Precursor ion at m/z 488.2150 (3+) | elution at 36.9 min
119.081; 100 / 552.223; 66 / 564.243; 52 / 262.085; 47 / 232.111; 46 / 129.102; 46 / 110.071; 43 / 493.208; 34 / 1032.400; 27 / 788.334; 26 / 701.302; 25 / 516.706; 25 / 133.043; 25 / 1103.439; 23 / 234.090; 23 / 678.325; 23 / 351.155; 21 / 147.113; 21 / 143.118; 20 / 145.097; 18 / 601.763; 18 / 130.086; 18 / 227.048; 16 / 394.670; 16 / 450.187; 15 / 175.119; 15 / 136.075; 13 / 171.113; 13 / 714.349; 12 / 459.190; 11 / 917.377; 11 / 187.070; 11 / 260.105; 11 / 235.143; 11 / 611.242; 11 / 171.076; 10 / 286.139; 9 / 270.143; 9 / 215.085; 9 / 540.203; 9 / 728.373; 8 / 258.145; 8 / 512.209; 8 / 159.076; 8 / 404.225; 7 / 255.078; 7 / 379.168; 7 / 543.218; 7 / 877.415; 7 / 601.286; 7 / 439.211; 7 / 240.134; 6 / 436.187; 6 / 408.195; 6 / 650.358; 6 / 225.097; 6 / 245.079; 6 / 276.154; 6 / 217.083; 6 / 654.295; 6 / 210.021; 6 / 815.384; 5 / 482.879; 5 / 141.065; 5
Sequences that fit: no confident match

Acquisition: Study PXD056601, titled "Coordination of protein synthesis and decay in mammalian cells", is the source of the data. The origin of the sample is Mus musculus. Digest: trypsin. The fragmentation method was HCD, and the measurements were made on Orbitrap Exploris 480.